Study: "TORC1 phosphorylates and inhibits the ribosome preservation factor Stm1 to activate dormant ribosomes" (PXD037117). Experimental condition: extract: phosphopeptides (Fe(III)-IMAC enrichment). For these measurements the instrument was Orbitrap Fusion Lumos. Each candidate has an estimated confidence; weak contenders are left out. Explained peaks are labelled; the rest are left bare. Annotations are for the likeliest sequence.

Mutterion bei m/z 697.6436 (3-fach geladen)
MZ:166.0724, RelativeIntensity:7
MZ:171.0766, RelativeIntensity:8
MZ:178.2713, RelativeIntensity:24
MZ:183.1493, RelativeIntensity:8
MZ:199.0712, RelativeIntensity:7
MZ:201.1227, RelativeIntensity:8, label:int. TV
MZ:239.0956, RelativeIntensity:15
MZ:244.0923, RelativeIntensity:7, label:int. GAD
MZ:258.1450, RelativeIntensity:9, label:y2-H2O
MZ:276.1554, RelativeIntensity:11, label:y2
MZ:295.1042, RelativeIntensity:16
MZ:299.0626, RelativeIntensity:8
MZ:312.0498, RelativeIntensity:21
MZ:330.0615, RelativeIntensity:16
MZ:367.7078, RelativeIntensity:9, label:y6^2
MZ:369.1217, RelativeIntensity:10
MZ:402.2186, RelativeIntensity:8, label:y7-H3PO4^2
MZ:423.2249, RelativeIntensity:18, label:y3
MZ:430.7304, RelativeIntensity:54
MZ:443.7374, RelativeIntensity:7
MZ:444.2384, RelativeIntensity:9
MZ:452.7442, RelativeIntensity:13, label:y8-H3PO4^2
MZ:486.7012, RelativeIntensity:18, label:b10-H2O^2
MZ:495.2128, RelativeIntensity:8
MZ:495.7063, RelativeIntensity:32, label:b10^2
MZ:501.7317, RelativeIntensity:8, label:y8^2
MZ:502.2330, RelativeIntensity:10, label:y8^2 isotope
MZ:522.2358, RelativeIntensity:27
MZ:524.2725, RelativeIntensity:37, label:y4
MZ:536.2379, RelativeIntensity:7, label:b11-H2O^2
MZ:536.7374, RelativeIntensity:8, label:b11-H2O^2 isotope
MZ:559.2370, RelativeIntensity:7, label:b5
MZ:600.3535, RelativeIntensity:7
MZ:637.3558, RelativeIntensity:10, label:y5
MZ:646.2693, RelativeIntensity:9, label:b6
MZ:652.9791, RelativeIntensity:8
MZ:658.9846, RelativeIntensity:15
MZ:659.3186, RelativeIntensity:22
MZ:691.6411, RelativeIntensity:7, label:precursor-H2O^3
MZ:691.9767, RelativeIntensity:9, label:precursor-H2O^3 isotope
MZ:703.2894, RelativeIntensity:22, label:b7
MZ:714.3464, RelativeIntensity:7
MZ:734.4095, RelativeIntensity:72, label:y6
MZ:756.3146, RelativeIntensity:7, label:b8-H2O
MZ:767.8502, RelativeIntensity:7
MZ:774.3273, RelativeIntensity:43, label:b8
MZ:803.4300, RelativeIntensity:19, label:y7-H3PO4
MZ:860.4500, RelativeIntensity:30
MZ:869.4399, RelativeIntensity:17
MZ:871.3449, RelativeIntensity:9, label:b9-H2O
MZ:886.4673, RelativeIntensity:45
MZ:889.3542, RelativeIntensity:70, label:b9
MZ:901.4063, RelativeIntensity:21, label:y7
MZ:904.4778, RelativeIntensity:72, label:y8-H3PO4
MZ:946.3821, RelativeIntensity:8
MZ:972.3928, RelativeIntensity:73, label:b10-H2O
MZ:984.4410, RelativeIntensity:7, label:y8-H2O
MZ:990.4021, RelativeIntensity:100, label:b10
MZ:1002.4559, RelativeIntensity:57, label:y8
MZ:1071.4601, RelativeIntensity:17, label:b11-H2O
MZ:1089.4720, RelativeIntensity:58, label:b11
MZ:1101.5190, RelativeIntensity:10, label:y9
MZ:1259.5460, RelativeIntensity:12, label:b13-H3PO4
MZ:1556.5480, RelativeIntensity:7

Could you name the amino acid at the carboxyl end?
Lysine, symbol K.

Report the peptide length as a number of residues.
Residue count: 19.

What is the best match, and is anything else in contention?
KGDEESGADTVTS[Phospho]PITFEK (confidence 99%)

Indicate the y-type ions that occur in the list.
y2, y3, y4, y5, y6, y7, y8 and y9.

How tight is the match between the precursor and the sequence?
The deviation from the calculated m/z of 697.6437 is -0.1 ppm.

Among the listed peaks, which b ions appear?
b5, b6, b7, b8, b9, b10 and b11.